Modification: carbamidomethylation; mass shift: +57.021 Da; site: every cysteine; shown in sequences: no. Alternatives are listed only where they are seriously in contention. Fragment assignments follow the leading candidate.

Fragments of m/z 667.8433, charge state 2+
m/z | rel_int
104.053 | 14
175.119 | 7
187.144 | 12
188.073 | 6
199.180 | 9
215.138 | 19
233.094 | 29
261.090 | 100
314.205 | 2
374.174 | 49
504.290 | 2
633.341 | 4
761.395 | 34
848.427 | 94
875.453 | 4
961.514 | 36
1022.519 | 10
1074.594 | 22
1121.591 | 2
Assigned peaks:
y1	175.119
y4	504.290
y5	633.341
y7	761.395
y8	848.427
y9	961.514
y10	1074.594
b2	261.090
b3	374.174
a2	233.094
int LLS	314.205
immonium M	104.053
Top candidate: MELLSGAEMVVR [high]; else MELLSGGEMLVR [very low]
The evidence is split between these peptides.
Monoisotopic mass: 1333.6734 Da
Precursor error: -1.0 ppm
Intensity explained: 86%
Backbone bonds with an ion: 7 of 11
Protein match: Acetolactate synthase (ilvI, Q88DY8)
Position in protein: 1-12
Observed mass: 1333.672 Da

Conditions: Sample source (organism): Pseudomonas putida KT2440. Conditions of this sample: strain: PaW85 (KT2440 isogenic); material: whole cells; genotype: wild type; medium: M9 glucose + casamino acids; time: mid-log phase. Protein cleavage by trypsin. Instrument = LTQ Orbitrap XL.